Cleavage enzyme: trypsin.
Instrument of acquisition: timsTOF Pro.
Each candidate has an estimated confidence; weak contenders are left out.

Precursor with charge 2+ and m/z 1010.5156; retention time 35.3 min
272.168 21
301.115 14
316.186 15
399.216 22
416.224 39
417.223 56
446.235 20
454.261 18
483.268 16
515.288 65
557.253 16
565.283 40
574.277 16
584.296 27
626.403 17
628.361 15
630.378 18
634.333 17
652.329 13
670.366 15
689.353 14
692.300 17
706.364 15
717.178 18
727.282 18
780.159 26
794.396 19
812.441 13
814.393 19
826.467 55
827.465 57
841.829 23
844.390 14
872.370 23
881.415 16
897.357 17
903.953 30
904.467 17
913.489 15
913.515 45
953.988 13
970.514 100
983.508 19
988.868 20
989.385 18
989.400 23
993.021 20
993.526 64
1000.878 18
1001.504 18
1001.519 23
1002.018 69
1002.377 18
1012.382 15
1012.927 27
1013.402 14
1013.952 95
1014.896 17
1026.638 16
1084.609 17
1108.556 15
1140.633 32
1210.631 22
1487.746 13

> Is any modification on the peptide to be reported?
Negative.

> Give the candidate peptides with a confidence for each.
ITTTTTSSSGLGSPTIVGSPR
Certainty: 99%
Could also be: none

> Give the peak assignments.
272.168 → y(2)
316.186 → b(3)
399.216 → b(4)-H2O
416.224 → y(4)
515.288 → y(5)
706.364 → b(7)
826.467 → y(8)
827.465 → y(8) iso1
913.515 → y(9)
953.988 → y(20)++
970.514 → y(10)
1001.519 → p-H2O++
1002.018 → p-NH3++
1140.633 → y(12)
1210.631 → y(13)-NH3
1487.746 → b(16)-H2O

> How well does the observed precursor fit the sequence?
With a calculated m/z of 1010.5315, the error comes to -15.7 ppm.

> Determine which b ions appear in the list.
b3 and b7.

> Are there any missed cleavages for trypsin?
No.